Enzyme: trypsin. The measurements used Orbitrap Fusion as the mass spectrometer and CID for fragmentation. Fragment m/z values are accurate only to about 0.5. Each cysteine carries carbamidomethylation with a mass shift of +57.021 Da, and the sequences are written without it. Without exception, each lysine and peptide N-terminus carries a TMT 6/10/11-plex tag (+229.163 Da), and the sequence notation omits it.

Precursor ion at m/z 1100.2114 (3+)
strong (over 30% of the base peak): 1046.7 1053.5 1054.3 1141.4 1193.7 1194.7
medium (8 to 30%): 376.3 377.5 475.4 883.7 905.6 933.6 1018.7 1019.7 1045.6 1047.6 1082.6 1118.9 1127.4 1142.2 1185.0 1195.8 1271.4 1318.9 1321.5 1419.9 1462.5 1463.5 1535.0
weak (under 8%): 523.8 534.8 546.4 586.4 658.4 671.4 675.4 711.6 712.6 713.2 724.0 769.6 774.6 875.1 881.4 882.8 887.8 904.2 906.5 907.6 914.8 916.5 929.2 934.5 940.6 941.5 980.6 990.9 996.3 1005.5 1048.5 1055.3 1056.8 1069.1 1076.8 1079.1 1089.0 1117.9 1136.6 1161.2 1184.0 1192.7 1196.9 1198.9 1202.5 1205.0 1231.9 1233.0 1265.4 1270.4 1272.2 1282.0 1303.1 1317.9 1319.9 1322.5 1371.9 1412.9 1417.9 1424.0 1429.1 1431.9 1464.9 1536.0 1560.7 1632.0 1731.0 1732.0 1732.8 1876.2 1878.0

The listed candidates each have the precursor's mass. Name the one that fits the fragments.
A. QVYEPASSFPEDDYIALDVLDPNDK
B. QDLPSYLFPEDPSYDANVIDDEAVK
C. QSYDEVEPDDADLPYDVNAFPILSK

B

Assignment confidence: 0.99
Assigned peaks: y(1) = 376.3, y(2) = 475.4, y(3) = 546.4, b(3) = 586.4, y(4)-NH3 = 658.4, y(4) = 675.4, y(6) = 905.6, y(6) isotope = 906.5, b(6) = 933.6, b(6) isotope = 934.5, y(15)^2 = 940.6, y(7) or a(7) = 1018.7, b(7) = 1046.7, b(7) isotope = 1047.6, y(17)^2 = 1053.5, b(17)-H2O^2 = 1082.6, y(18)^2 = 1127.4, b(18)^2 = 1141.4, b(8) = 1193.7, b(8) isotope = 1194.7, y(9) = 1231.9, y(20)^2 = 1265.4, b(23)^2 = 1412.9, y(11) = 1417.9, b(10) = 1419.9, b(24)^2 or y(24)-H2O^2 = 1462.5, b(11) = 1535.0, b(11) isotope = 1536.0, b(12) = 1632.0